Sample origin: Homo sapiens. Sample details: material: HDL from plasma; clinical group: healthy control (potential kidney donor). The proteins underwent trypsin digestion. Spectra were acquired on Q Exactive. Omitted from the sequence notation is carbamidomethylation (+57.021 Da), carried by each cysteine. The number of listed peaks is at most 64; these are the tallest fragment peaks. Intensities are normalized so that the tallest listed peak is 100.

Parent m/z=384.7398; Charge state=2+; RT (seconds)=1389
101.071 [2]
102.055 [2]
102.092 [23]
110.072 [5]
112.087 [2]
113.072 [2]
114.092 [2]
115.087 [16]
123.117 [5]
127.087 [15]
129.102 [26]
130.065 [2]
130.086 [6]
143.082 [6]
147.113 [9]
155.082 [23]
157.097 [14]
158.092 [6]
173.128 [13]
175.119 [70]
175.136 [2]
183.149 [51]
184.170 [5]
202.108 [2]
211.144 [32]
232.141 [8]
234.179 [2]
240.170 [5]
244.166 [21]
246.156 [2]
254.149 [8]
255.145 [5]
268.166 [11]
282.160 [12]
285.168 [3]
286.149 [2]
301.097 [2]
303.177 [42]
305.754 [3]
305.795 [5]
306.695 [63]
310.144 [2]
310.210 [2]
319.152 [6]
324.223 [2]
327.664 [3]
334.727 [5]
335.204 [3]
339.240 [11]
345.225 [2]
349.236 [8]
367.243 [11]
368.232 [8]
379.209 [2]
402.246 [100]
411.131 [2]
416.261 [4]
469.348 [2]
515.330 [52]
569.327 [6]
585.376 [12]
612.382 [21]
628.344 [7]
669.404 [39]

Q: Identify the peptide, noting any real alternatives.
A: VGPLVAGR 99%

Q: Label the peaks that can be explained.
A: 175.12 y1, 232.14 y2, 303.18 y3, 402.25 y4, 515.33 y5, 612.38 y6, 306.70 y6 2+, 669.40 y7, 335.20 y7 2+, 157.10 b2, 254.15 b3, 158.09 y1-NH3, 285.17 y3-H2O, 286.15 y3-NH3, 129.10 a2, 127.09 internal GP-CO, 155.08 internal GP, 183.15 internal PL-CO, 211.14 internal PL, 268.17 internal GPL, 310.21 internal PLV, 112.09 Imm-R-NH3